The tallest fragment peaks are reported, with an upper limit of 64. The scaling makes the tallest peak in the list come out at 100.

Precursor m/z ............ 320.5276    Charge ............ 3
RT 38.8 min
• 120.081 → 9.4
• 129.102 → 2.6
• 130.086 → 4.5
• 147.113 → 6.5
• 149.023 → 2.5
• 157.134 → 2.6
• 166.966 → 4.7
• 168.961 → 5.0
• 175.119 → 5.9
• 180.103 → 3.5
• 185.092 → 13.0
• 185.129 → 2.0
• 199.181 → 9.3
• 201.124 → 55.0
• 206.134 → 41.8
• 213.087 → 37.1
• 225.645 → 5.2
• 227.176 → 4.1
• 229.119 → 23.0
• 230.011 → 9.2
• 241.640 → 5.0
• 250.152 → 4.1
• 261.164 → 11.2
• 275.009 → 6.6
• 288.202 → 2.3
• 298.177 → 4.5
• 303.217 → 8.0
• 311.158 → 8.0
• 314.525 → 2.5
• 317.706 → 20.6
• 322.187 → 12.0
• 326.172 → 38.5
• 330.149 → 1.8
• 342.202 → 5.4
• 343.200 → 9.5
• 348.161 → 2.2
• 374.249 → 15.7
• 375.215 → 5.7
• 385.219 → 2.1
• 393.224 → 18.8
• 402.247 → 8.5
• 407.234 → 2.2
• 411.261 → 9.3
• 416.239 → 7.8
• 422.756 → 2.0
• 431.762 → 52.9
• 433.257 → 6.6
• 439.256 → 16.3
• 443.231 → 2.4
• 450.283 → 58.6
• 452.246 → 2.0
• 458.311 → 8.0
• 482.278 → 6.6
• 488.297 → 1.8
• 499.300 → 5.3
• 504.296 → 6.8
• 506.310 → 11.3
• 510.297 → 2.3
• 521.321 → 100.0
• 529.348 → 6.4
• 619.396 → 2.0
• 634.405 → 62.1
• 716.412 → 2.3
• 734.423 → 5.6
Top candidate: PDIIAFRK
Assignment confidence: 99%
Not ruled out: -
Mods: none | Chemical formula: C45H74N12O11 | Theoretical neutral mass: 958.5600 Da | Precursor mass error: +1.0 ppm | Protein match: Dynactin subunit 4 (DCTN4, Q9UJW0) | Protein positions: 389-396 | Organism: Homo sapiens | Neutral mass: 958.561 Da | Residues the ladder does not order: none
Explained peaks: 147.113 (y1); 303.217 (y2); 450.283 (y3); 225.645 (y3^2); 521.321 (y4); 261.164 (y4^2); 634.405 (y5); 317.706 (y5^2); 374.249 (y6^2); 431.762 (y7^2); 213.087 (b2); 326.172 (b3); 439.256 (b4); 510.297 (b5); 407.234 (b7^2); 129.102 (y1-H2O); 130.086 (y1-NH3); 433.257 (y3-NH3); 504.296 (y4-NH3); 422.756 (y7-H2O^2); 185.092 (a2); 298.177 (a3); 411.261 (a4); 314.525 (prec-H2O^3); 157.134 (int. IA-CO); 185.129 (int. IA); 199.181 (int. II-CO); 201.124 (int. DI-CO); 227.176 (int. II); 229.119 (int. DI); 342.202 (int. DII); 375.215 (int. AFR); 488.297 (int. IAFR); 120.081 (imm F)

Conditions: The biological material was derived from Homo sapiens. Precursor fragmentation: HCD.